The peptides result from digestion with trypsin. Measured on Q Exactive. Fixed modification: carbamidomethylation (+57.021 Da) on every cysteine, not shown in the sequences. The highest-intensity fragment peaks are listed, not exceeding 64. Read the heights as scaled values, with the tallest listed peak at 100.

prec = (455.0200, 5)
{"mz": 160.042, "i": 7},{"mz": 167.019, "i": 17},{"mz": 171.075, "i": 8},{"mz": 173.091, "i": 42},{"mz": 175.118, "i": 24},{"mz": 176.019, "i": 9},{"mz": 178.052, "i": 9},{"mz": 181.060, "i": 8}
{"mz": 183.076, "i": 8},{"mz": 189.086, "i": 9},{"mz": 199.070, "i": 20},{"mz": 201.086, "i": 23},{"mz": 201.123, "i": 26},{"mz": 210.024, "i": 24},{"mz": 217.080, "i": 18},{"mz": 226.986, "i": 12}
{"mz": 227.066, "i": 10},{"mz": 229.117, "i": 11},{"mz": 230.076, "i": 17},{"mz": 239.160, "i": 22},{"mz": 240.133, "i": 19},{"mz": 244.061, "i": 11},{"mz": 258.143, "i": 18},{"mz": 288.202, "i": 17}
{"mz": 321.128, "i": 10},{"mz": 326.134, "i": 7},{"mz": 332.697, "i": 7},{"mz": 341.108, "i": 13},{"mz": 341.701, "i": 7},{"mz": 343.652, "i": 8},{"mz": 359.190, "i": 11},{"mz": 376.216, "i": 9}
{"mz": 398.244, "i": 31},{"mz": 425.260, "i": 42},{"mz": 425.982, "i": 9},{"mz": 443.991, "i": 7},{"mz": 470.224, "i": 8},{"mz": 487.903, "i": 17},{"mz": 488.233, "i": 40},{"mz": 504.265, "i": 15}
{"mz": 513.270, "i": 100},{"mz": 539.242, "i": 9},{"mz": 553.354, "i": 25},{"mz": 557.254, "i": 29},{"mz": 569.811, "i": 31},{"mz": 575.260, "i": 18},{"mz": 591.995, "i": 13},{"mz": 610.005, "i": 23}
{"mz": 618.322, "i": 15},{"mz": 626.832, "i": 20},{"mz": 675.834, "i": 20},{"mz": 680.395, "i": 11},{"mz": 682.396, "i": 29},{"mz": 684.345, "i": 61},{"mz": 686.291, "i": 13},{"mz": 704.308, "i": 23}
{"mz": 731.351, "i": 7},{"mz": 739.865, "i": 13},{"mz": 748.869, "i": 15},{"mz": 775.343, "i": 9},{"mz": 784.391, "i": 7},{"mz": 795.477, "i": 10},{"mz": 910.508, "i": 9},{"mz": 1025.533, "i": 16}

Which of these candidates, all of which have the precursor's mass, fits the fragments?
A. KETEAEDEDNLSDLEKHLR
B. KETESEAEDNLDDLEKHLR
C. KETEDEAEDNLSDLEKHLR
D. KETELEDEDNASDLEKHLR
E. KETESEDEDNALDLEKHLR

B = KETESEAEDNLDDLEKHLR. Tally of matched b and y ions: 12 for A, 22 for B, 12 for C, 12 for D and 15 for E.

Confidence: almost certain
Labelled peaks: 513.270 -> y8^2 | 684.345 -> y11^2 | 425.260 -> y3 | 173.091 -> int EA-28 | 488.233 -> b4 | 398.244 -> y6^2 | 569.811 -> y9^2 | 682.396 -> y5 | 557.254 -> b5-18 | 201.123 -> int LD-28 | 553.354 -> y4 | 175.118 -> y1 | 704.308 -> b6 | 201.086 -> int EA | 675.834 -> y11-17^2 | 626.832 -> y10^2 | 199.070 -> int ES-18 | 240.133 -> b2-18 | 258.143 -> b2 | 575.260 -> b5 | 217.080 -> int ES | 230.076 -> int DN | 288.202 -> y2 | 1025.533 -> y8 | 618.322 -> y10-17^2 | 504.265 -> y8-18^2 | 748.869 -> y12^2 | 739.865 -> y12-18^2 | 686.291 -> b6-18 | 359.190 -> b3 | 229.117 -> int LD | 795.477 -> y6 | 189.086 -> int ES-28 | 910.508 -> y7 | 775.343 -> b7 | 470.224 -> b4-18 | 183.076 -> int EA-18 | 343.652 -> b6-18^2 | 341.701 -> y5^2 | 784.391 -> y13^2 | 332.697 -> y5-18^2